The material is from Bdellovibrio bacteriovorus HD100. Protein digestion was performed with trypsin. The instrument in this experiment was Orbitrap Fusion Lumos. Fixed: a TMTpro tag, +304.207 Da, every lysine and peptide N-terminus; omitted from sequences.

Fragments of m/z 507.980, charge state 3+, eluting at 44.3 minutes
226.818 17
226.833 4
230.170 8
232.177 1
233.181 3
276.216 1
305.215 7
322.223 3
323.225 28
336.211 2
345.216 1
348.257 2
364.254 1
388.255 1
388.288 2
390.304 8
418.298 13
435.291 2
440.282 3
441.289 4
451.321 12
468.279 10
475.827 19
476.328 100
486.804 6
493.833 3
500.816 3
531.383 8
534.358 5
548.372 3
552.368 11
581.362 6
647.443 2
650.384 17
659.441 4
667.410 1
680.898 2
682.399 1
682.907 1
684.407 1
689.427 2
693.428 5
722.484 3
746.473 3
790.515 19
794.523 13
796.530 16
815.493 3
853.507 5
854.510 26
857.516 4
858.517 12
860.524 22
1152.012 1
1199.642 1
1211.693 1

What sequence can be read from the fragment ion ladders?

For precursor m/z 507.980 and charge 3+: neutral mass 1520.918 Da.

y series (read from the C-terminus; start 19.018, water plus a proton):
y1 451.321: +432.303 = K(+304.21)
y2 552.368: +101.047 = T
y3 689.427: +137.059 = H
Going from the last y ion to the whole peptide (MH+): 832.50 = a stretch that the mass alone does not identify

b series, N-terminal end first, starting from the mass of a proton (1.007):
b1 418.298: +417.291 = L/I with the terminal +304.21
b2 531.383: +113.085 = L/I
b3 659.441: +128.058 = Q
b4 746.473: +87.032 = S

The complement of y 689.427 lies 87.03 from b 746.473: S

The matched sequence, LIQSSHTK, has a theoretical mass of 1520.917 Da. The steps do not tell L from I, so the letters chosen there are not shown by the ladders.

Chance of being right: 0.99
Annotation: y1 (451.321) | y2 (552.368) | y3 (689.427) | y3²⁺ (345.216) | b1 (418.298) | b2 (531.383) | b3 (659.441) | b4 (746.473) | y2-H2O (534.358) | y3-H2O²⁺ (336.211) | b5-H2O (815.493) | a1 (390.304) | tag ion (305.215)